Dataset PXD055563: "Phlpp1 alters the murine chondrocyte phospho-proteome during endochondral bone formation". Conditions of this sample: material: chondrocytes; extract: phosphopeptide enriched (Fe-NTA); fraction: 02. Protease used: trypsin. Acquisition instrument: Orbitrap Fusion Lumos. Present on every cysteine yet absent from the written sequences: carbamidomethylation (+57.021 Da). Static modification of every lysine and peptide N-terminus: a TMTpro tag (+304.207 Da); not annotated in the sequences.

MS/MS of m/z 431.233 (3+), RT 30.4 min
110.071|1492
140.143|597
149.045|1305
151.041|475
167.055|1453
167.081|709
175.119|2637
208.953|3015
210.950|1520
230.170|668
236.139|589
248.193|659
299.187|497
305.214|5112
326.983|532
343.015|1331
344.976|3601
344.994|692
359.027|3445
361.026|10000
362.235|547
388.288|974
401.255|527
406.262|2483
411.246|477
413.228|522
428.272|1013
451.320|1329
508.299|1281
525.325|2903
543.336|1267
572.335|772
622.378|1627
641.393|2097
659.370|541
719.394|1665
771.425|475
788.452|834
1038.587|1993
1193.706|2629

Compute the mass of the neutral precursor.
First m/z − 1.00728, then × 3: 1290.677 Da.

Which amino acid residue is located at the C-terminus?
Arginine [R].

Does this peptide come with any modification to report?
Yes. The peptide carries the following: phosphorylation on S3.

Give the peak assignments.
m/z 175.119: y1 +R
m/z 428.272: y3 +PR
m/z 525.325: y4 +P
m/z 622.378: y5 +P
m/z 406.262: b1 +T
m/z 411.246: y3-17
m/z 508.299: y4-17
m/z 788.452: y7-98
m/z 572.335: b3-98
m/z 305.214: tag ion

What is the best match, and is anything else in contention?
1. TPS[+79.9663]PPPRR (secure)

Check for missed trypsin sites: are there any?
The count is 1, after R7.

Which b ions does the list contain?
b1.